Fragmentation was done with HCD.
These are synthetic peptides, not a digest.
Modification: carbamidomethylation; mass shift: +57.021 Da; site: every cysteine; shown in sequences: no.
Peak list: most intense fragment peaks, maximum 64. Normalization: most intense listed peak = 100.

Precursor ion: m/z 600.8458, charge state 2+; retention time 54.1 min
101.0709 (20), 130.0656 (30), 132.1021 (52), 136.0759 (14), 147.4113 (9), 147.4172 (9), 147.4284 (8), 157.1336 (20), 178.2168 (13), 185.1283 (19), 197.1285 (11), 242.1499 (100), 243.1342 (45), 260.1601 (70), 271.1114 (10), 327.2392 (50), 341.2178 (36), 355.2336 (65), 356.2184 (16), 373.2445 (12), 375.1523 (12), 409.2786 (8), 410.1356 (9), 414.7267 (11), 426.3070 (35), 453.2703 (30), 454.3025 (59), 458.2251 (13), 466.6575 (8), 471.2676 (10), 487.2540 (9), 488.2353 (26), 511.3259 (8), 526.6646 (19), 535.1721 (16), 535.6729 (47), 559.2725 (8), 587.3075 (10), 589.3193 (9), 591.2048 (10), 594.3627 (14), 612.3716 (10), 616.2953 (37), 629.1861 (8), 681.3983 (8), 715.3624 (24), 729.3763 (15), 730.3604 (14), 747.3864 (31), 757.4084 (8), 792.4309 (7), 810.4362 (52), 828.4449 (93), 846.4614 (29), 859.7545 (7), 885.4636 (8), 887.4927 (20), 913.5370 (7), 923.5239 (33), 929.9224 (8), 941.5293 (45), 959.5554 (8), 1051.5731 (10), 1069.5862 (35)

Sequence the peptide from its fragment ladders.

The uncharged mass of the precursor at m/z 600.8458 (2+) is 1199.677 Da.

y ladder as read from the C-terminus, with water plus a proton (19.018) as the base:
y1 132.1021: +113.0843 = L/I
y2 260.1601: +128.0580 = Q
y3 373.2445: +113.0844 = L/I
y5 589.3193: +216.0748 = tentatively D + T, or E + S, order unknown
y7 747.3864: +158.0671 = tentatively A + S, or G + T, order unknown
y8 846.4614: +99.0750 = V
MH+ - last y ion: 354.22 = a gap, not read here

Beginning at a proton (1.007), read the b ions from the N-terminus:
b2 185.1283: +184.1210 = tentatively A + L/I, order unknown
b3 242.1499: +57.0216 = G
b4 355.2336: +113.0837 = L/I
b5 454.3025: +99.0689 = V
b6 511.3259: +57.0234 = G
b7 612.3716: +101.0457 = T
b9 828.4449: +216.0733 = tentatively D + T, or E + S, order unknown
b10 941.5293: +113.0844 = L/I
b11 1069.5862: +128.0569 = Q
End of the b ladder to MH+ - H2O: 113.09 = L/I

So far the sequence reads [184.1210]GLVGT[216.0733]LQL, with masses in place of the unread parts. Leu and Ile weigh the same, so both are written L.

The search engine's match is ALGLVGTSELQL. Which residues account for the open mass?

AL weighs 184.121, for the gap of 184.1210.
SE weighs 216.075, for the gap of 216.0733.
Peptide mass: 1199.676 Da (calculated).

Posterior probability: 99%
What each peak is:
y1	132.1021
y2	260.1601
y3	373.2445
y5	589.3193
y7	747.3864
y8	846.4614
b2	185.1283
b3	242.1499
b4	355.2336
b5	454.3025
b6	511.3259
b7	612.3716
b9	828.4449
b10	941.5293
b11	1069.5862
y2-NH3	243.1342
y3-NH3	356.2184
y7-H2O	729.3763
y7-NH3	730.3604
b7-H2O	594.3627
b8-H2O	681.3983
b9-H2O	810.4362
b10-H2O	923.5239
b11-H2O	1051.5731
a2	157.1336
a4	327.2392
a5	426.3070
a10	913.5370
int. GTSE	375.1523
int. SELQ	458.2251
imm. Q	101.0709